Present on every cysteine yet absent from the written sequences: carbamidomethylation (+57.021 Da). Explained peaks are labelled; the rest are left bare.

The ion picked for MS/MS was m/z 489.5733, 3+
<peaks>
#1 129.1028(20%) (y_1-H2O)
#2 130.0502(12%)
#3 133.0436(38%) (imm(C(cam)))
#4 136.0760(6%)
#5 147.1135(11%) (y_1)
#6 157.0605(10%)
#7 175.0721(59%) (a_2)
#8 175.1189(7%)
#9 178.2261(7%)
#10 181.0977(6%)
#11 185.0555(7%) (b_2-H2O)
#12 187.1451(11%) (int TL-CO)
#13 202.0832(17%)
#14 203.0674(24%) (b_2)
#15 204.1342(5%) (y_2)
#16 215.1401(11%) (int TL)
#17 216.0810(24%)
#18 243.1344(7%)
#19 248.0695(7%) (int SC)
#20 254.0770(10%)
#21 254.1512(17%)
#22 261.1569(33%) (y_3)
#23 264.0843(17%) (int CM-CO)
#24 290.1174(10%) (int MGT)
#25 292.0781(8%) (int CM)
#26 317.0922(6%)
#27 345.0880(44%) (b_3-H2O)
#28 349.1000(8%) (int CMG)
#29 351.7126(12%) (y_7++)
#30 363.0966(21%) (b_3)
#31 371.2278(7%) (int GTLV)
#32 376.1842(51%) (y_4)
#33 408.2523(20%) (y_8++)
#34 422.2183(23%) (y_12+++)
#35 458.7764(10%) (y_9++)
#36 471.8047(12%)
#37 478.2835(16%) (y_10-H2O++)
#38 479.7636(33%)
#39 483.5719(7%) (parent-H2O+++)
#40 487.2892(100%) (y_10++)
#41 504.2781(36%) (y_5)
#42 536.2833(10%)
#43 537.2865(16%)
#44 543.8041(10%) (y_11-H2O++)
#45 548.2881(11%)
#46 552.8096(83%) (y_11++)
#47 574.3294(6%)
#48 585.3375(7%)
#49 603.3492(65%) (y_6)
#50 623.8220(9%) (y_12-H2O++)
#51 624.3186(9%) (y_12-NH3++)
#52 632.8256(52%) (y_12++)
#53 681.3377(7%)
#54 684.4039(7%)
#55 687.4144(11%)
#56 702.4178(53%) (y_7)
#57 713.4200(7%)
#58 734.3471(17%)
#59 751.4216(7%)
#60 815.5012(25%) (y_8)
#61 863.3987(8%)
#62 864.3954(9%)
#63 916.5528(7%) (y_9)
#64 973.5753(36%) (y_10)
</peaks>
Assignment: DSCMGTLVVKN[Deamidated]GGK
Estimated confidence: confident, 99%
Monoisotopic mass: 1465.6905 Da
Backbone bonds with an ion: 12 of 13
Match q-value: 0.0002
Protein: Complement C3 (C3, Q2UVX4)
Location: 555-568
Species: Bos taurus
Observed mass: 1465.698 Da
Order not fixed by the main ion series: D1-S2

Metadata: Sampled organism(s): Mus musculus. Recorded for this sample: strain: MIN6; material: small extracellular vesicles from beta cells. Digestion enzyme: trypsin. MS instrument: Orbitrap Fusion Lumos | fragmentation: HCD.